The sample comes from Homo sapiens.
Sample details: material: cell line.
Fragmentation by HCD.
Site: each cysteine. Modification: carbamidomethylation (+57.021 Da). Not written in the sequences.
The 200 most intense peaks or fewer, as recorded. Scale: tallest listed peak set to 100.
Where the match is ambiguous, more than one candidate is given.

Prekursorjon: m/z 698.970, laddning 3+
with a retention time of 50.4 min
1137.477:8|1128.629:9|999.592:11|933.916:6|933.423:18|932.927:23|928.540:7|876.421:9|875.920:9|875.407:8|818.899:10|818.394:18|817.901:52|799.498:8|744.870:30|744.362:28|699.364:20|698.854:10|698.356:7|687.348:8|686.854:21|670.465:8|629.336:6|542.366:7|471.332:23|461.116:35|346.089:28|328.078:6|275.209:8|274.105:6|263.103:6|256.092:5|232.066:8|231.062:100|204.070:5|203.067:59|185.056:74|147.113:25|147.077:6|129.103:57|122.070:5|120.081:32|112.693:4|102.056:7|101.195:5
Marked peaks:
y1: 147.113
y2: 275.209
y4: 471.332
y5: 542.366
y6: 670.465
y7: 799.498
y8: 928.540
y9: 999.592
y10: 1128.629
y11(2+): 629.336
y12(2+): 686.854
y13(2+): 744.362
y14(2+): 817.901
y15(2+): 875.407
y16(2+): 932.927
b2: 231.062
b3: 346.089
b4: 461.116
y1-H2O: 129.103
b3-H2O: 328.078
a2: 203.067
DF internal: 263.103
imm(E): 102.056
imm(F): 120.081
a2 M+1: 204.070
b2 M+1: 232.066
y13(2+) M+1: 744.870
y16(2+) M+1: 933.423
Sequences that fit:
#1 DDDDFDDEEAEEKAPVKK (confidence 0.99)
Modified residues: none
Formula: C87H131N21O39
Explained intensity: 75%
Bonds covered: 15 of 17
Protein: Nucleophosmin (NPM1, P06748)
Organism: Homo sapiens
Stretches of unproven order: P15-V16